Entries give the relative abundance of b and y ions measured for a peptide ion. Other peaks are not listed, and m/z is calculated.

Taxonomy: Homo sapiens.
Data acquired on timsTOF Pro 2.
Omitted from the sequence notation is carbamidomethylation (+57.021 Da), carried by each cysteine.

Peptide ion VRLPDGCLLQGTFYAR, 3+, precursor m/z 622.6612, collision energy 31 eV
246.156 27 y2
369.261 39 b3
399.700 28 b7++
409.219 21 y3
456.242 51 b8++
556.288 100 y4
581.341 22 b5
638.362 10 b6
657.336 13 y5
714.357 85 y6
798.393 48 b7
842.416 77 y7
911.477 65 b8
955.500 83 y8
1024.561 24 b9
1068.584 11 y9

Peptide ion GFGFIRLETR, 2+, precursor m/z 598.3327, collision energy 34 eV
262.119 70 b3
276.167 100 y2
405.209 10 y3
409.187 39 b4
518.293 90 y4
522.271 30 b5
678.372 58 b6
920.499 84 b8
934.547 34 y7
1021.547 14 b9

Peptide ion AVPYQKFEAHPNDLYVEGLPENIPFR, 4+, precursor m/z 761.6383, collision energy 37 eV
419.240 40 y3
436.735 100 y7++
646.367 47 y5
691.846 23 b12++
749.360 19 b13++
775.410 21 y6
805.902 36 b14++
831.430 8 y14++
834.451 33 b7
872.462 80 y7
888.452 36 y15++
936.968 34 b16++
936.978 22 y16++
963.493 8 b8
1001.489 8 b17++
1030.000 52 b18++
1042.568 9 y9
1171.611 8 y10

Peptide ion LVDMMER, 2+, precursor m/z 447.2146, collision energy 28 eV
304.162 17 y2
328.187 13 b3
435.202 18 y3
566.242 43 y4
681.269 100 y5
780.338 39 y6

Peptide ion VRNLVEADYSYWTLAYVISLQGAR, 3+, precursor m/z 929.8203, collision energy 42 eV
242.156 30 b4++
303.178 70 y3
356.211 45 b6++
431.236 29 y4
449.243 100 b8++
544.320 66 y5
582.372 52 b5
631.352 49 y6
744.436 40 y7
782.452 28 b7
799.386 62 b13++
843.505 77 y8
897.479 43 b8
1003.505 57 y17++
1006.568 43 y9
1022.512 52 b17++
1060.542 24 b9
1077.605 65 y10
1147.574 26 b10
1190.689 30 y11
1291.737 12 y12
1310.638 58 b11

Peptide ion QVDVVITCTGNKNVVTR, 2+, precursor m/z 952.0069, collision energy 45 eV
276.167 73 y2
343.161 61 b3
375.235 16 y3
442.230 100 b4
474.303 31 y4
541.298 89 b5
588.346 12 y5
654.382 47 b6
716.441 30 y6
887.506 34 y8
988.553 26 y9
1148.584 12 y10
1249.632 62 y11
1362.716 61 y12
1461.784 52 y13
1560.853 29 y14

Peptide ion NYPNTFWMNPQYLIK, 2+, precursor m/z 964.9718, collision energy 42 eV
278.114 40 b2
373.281 40 y3
590.257 44 b5
761.456 21 y6
875.499 100 y7
1192.618 19 y9
1339.687 25 y10
1440.734 21 y11

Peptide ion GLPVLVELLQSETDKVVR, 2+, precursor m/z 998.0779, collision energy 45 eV
480.318 21 b5
579.386 89 b6
708.429 100 b7
933.500 89 y8
1062.656 21 b10
1416.769 47 y12

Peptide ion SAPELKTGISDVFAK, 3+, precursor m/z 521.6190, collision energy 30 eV
333.676 65 y6++
365.218 32 y3
464.287 57 y4
498.256 38 b5
533.301 100 y10++
579.314 23 y5
589.843 50 y11++
626.351 10 b6
654.364 10 y12++
666.346 73 y6
673.354 10 b13++
702.890 51 y13++
779.430 49 y7
836.451 35 y8
937.499 31 y9
1065.594 64 y10